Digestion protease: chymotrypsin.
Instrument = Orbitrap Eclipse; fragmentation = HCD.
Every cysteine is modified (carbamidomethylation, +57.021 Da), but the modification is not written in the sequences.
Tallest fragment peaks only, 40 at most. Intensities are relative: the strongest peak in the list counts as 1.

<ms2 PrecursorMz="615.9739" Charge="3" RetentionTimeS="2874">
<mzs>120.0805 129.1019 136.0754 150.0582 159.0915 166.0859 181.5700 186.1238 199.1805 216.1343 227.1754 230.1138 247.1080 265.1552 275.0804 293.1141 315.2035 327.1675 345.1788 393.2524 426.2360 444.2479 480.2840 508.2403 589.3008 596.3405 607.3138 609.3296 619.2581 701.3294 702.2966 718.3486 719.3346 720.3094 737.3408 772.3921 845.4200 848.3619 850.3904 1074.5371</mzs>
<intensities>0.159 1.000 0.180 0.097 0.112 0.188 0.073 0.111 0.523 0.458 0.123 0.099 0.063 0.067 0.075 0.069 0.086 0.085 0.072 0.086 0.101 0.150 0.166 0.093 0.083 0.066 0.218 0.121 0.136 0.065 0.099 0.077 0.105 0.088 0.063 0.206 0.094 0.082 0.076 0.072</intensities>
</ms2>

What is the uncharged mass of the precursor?
It comes to 1844.900 Da, via (m/z − 1.00728) × 3.

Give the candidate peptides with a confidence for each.
LIKNCSETQYESKVF
Probability: 0.99

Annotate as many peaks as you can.
immonium F = 120.0805, immonium Y = 136.0754, y1 = 166.0859, a2 = 199.1805, b2 = 227.1754, y2 = 265.1552, internal-SKV = 315.2035, internal-ESK-H2O = 327.1675, internal-ESK = 345.1788, y3 = 393.2524, internal-ESKV = 444.2479, y4 = 480.2840, internal-YESK = 508.2403, y5 = 609.3296, y6 = 772.3921, b7 = 845.4200, b9 = 1074.5371

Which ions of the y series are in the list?
y1, y2, y3, y4, y5 and y6.

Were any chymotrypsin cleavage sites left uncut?
It contains 2, located after L1 and Y10.

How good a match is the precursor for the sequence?
The mass error is +1.1 ppm, as the calculated m/z is 615.9732.

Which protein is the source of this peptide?
14-3-3 protein gamma (YWHAG, P61981), residues 108 to 122.